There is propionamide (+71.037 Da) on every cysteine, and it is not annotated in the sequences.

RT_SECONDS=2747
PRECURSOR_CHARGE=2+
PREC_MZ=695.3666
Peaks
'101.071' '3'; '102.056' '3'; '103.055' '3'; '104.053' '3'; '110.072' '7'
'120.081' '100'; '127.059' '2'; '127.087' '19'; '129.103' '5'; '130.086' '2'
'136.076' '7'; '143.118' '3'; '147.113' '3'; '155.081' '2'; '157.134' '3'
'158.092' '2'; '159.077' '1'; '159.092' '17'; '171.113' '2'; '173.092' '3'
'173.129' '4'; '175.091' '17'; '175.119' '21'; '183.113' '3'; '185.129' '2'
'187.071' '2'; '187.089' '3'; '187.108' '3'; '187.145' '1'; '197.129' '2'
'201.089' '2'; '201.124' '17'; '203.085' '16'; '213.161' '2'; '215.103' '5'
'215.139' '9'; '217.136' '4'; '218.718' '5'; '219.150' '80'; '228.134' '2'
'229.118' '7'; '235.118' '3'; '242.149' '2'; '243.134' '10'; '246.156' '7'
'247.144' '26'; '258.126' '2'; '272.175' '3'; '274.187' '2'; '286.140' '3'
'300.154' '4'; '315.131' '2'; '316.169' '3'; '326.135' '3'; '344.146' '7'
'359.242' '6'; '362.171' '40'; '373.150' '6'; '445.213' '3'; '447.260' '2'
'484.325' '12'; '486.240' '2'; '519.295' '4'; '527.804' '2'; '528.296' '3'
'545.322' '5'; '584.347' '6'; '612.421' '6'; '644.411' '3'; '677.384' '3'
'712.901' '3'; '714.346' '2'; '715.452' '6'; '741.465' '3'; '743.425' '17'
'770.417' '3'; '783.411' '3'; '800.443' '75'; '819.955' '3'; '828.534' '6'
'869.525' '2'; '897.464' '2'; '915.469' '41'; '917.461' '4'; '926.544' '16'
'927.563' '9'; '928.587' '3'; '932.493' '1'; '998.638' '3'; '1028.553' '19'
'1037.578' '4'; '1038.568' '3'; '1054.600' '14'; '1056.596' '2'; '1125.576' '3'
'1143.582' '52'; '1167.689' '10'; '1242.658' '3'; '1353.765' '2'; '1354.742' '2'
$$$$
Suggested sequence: FVDLDGPTWLAR
Reliability: 99%
Could also be: none
PTMs: none
Theoretical neutral mass: 1388.7089 Da
Precursor mass error: +7.0 ppm
Matched intensity: 66%
Backbone bonds with an ion: 10 of 11
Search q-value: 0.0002
Precursor neutral mass: 1388.719 Da
Order taken from the database: P7-T8
Peak identities:
175.119	y1
246.156	y2
359.242	y3
545.322	y4
743.425	y6
800.443	y7
915.469	y8
1028.553	y9
1143.582	y10
1242.658	y11
247.144	b2
362.171	b3
158.092	y1-NH3
528.296	y4-NH3
783.411	y7-NH3
897.464	y8-H2O
1125.576	y10-H2O
219.150	a2
127.087	int GP-CO
155.081	int GP
157.134	int LA-CO
185.129	int LA
187.108	int VD-CO
201.124	int DL-CO
215.103	int VD
229.118	int DL
286.140	int LDG
344.146	int DLD
120.081	immonium F
159.092	immonium W

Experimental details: The digesting enzyme was trypsin. Which instrument? Q Exactive.